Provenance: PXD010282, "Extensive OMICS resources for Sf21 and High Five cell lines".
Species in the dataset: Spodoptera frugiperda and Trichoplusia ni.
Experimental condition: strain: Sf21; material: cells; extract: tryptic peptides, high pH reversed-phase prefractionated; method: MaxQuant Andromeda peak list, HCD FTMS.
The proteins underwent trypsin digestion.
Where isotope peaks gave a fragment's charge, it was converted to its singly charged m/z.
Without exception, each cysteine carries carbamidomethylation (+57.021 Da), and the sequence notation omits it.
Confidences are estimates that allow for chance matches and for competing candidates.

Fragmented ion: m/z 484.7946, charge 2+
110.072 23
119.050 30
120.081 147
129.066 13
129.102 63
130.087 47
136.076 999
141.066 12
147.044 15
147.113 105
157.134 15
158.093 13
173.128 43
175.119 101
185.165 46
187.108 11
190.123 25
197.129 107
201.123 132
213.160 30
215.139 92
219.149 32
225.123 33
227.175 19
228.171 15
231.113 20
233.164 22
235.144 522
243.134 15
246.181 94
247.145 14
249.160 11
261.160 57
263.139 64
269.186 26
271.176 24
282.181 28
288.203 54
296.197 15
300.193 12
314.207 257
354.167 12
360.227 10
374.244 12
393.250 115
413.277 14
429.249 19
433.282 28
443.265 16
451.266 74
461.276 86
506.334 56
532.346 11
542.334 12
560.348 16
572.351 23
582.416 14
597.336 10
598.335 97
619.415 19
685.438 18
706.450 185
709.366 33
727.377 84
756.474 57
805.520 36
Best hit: YVSLLFVK [high]
Modified residues: none; Theoretical neutral mass: 967.5743 Da; Precursor error: +0.4 ppm; Cleavages seen: 7 of 7; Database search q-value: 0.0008; Measured neutral mass: 967.575 Da
Annotation:
* 136.076 = Y immonium
* 235.144 = a2
* 314.207 = int. SLL
* 706.450 = y6
* 120.081 = F immonium
* 201.123 = int. SL
* 393.250 = y3
* 147.113 = y1
* 246.181 = y2
* 461.276 = int. SLLF
* 263.139 = b2
* 129.102 = y1-H2O
* 261.160 = int. LF
* 506.334 = y4
* 130.087 = y1-NH3
* 173.128 = int. SL-CO
* 805.520 = y7
* 219.149 = int. FV-CO
* 282.181 = int. VSL-H2O
* 233.164 = int. LF-CO
* 619.415 = y5
* 227.175 = int. LL
* 228.171 = y2-H2O
* 296.197 = int. SLL-H2O
* 413.277 = int. VSLL
* 247.145 = int. FV
* 300.193 = int. VSL
* 374.244 = int. LLF
* 187.108 = int. VS
* 360.227 = int. LFV